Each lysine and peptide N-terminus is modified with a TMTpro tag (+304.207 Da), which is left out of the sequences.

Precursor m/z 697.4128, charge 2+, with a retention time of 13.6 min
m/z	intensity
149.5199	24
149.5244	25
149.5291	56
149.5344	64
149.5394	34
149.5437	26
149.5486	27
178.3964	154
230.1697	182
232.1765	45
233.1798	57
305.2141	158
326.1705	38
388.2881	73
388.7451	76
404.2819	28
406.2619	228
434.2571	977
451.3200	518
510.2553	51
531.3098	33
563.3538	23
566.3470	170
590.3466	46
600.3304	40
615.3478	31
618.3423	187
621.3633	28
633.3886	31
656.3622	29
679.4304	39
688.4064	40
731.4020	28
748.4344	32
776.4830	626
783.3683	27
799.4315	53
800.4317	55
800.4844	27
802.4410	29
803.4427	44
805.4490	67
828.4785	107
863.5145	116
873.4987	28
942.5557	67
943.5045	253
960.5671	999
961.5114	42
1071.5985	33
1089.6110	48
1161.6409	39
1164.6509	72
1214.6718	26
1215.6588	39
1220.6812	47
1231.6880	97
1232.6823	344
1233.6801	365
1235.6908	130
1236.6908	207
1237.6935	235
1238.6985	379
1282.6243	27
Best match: EPSPLDK, confident
PTMs: only the fixed ones
Monoisotopic mass: 1392.8110 Da
Precursor error: +0.1 ppm
Intensity explained: 58%
Bonds covered: 6 of 6
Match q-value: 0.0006
Neutral mass: 1392.811 Da
Order not shown by the fragments: none
Fragment annotation: 305.2141 (cleaved tag), 326.1705 (internal PLD), 388.7451 (y(4)^2), 406.2619 (a(1)), 434.2571 (b(1)), 451.3200 (y(1)), 510.2553 (internal PSPLD), 531.3098 (b(2)), 566.3470 (y(2)), 590.3466 (a(3)), 600.3304 (b(3)-H2O), 618.3423 (b(3)), 679.4304 (y(3)), 688.4064 (precursor-H2O^2), 776.4830 (y(4)), 800.4844 (a(5)), 828.4785 (b(5)), 863.5145 (y(5)), 942.5557 (y(6)-H2O), 943.5045 (b(6)), 960.5671 (y(6))

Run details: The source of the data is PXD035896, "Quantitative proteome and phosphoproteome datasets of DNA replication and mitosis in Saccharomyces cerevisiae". Taxonomy: Saccharomyces cerevisiae. The study profiles proteome and phosphoproteome changes during S-phase progression and mitotic arrest in budding yeast. Triplicate cultures were synchronized in G1 with alpha factor and released into fresh medium (harvested at 30 and 40 min, early and late S-phase) or into nocodazole (harvested at 90 min, mitotic arrest). Samples were multiplexed with TMT isobaric tags. The sample was digested using trypsin. Method used for fragmentation: HCD.